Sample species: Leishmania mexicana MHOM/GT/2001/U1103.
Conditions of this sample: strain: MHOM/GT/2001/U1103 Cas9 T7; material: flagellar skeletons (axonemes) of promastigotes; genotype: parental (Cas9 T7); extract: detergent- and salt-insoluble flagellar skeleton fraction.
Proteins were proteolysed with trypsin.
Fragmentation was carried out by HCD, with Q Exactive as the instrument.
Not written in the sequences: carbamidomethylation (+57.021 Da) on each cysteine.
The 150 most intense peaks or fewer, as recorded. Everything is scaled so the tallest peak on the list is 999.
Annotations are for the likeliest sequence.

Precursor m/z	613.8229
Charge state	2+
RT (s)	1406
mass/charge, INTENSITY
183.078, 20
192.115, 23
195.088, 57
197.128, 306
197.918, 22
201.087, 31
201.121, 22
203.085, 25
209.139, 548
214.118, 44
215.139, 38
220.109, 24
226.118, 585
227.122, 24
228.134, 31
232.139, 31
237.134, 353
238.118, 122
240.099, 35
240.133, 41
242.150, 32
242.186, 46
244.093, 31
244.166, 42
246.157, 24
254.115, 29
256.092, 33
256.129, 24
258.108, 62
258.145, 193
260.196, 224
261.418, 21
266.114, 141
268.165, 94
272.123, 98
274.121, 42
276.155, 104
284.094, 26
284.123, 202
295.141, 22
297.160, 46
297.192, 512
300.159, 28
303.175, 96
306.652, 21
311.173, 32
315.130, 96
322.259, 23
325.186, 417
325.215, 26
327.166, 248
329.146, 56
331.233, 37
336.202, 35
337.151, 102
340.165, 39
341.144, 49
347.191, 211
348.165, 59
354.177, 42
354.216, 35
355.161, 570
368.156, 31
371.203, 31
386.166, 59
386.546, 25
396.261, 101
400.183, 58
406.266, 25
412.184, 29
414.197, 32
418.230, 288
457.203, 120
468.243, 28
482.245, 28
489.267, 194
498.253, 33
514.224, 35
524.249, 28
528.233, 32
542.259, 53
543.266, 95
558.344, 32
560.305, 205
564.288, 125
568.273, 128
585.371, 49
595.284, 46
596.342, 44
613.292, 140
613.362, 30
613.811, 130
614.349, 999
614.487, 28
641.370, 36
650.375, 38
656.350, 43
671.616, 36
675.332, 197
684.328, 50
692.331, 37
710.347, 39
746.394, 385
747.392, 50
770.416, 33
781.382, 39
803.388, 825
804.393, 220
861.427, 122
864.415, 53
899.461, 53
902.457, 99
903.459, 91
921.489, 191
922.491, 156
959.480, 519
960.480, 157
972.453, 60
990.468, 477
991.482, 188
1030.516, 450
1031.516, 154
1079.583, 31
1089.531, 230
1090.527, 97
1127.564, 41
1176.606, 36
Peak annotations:
276.155: y2
347.191: y3
418.230: y4
489.267: y5
560.305: y6
675.332: y7
803.388: y9
902.457: y10
959.480: y11
1030.516: y12
1127.564: y13
564.288: y13^2
197.128: b2
268.165: b3
325.186: b4
258.145: y2-H2O
297.192: a4
214.118: internal GVG
226.118: internal PAG
228.134: internal AGV
244.093: internal GAD
254.115: internal AAE-H2O
258.108: internal ADA
272.123: internal AAE
315.130: internal GADA
329.146: internal ADAA
227.122: internal PAG M+1
804.393: y9 M+1
903.459: y10 M+1
960.480: y11 M+1
1031.516: y12 M+1
Candidate peptides:
* VPAGVGADAAAAEK | 99%
PTMs: none
Calculated mass: 1225.6303 Da
Mass error: +0.8 ppm
Cleavages seen: 11 of 13
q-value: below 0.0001
Species: Leishmania mexicana
Observed mass: 1225.631 Da